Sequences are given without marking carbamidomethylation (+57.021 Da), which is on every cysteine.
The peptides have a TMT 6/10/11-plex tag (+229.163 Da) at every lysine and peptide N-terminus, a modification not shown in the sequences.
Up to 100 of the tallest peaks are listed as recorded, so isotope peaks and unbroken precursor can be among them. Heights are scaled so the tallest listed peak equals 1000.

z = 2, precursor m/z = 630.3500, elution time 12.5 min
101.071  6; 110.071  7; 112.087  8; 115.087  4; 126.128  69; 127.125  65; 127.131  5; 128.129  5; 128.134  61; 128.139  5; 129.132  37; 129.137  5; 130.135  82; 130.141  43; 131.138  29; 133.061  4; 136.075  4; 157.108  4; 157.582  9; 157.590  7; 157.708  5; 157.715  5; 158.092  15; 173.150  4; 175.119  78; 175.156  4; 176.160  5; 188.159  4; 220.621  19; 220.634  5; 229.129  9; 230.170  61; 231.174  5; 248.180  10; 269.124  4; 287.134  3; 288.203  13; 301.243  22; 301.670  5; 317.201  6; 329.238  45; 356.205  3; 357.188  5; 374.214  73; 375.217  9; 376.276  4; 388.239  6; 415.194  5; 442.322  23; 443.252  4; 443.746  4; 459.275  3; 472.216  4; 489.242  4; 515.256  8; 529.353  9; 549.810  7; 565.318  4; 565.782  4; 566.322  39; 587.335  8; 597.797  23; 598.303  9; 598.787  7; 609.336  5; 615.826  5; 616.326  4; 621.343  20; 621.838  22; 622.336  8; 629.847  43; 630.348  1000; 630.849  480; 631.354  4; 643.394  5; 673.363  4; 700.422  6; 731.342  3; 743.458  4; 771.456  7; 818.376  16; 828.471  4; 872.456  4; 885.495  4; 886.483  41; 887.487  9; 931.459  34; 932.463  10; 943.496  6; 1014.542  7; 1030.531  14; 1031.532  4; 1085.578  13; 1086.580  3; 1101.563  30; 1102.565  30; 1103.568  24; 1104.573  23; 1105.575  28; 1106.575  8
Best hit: SAAQLQGAER (prob. 0.98)
Molecular formula: C49[13C]4H91N16[15N]O18
Monoisotopic mass: 1258.6833 Da
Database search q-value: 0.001
Precursor neutral mass: 1258.685 Da
Order not fixed by the main ion series: A8-E9
Fragment ions: Q immonium 101.071 | R-NH3 immonium 112.087 | reporter ion 126.128 | reporter ion 127.125 | reporter ion 127.131 | reporter ion 128.129 | reporter ion 128.134 | reporter ion 128.139 | reporter ion 129.132 | reporter ion 129.137 | reporter ion 130.135 | reporter ion 130.141 | reporter ion 131.138 | y1-H2O 157.108 | y1-NH3 158.092 | y1 175.119 | cleaved tag 230.170 | cleaved tag isotope 231.174 | y2-NH3 287.134 | b1 317.201 | y3-H2O 357.188 | b2 388.239 | y4-NH3 415.194 | b3 459.275 | b4 587.335 | precursor-H2O 2+ 621.343 | precursor-NH3 2+ 621.838 | precursor-NH3 2+ isotope 622.336 | precursor 2+ 630.348 | precursor 2+ isotope 630.849 | precursor 2+ 2nd isotope 631.354 | y6 673.363 | b5 700.422 | b6 828.471 | y8 872.456 | b7 885.495 | y9 943.496 | b9 1085.578 | b9 isotope 1086.580

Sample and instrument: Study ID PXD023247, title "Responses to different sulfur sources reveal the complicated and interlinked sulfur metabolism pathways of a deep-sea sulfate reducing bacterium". Sample from Oceanidesulfovibrio marinus. Experimental condition: run type: fraction series; strain: CS1; material: cells. The peptides result from digestion with trypsin. Recorded with HCD fragmentation (instrument: Q Exactive Plus).